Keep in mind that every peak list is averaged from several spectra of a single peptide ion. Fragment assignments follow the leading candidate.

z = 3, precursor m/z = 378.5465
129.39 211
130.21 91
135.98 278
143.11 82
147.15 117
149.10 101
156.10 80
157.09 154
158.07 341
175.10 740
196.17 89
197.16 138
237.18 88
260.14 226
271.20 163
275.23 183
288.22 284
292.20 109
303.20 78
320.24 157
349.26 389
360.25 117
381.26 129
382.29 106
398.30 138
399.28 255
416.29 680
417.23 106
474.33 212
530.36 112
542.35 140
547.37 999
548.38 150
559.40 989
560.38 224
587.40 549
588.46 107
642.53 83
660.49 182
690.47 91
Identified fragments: y1 175.10; y2-NH3 271.20; y2 288.22; a2 292.20; b2-NH3 303.20; b2 320.24; a3 349.26; y3-H2O 398.30; y3 416.29; y3 13C 417.23; b4 474.33; y4-NH3 530.36; y4 547.37; y4 13C 548.38; b5 587.40; b5 13C 588.46; y5 660.49
Possible identities: {"RYGPLMQLR": "almost certain"}
Modifications: none; Elemental formula: C50H84N16O12S; Matched intensity: 54%; Bond coverage: 6 of 8; Order not shown by the fragments: R1-Y2, G3-P4

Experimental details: Sample organism: Zea mays. Fragmented using HCD. Low-resolution MS/MS; allow 0.5 m/z on fragment masses.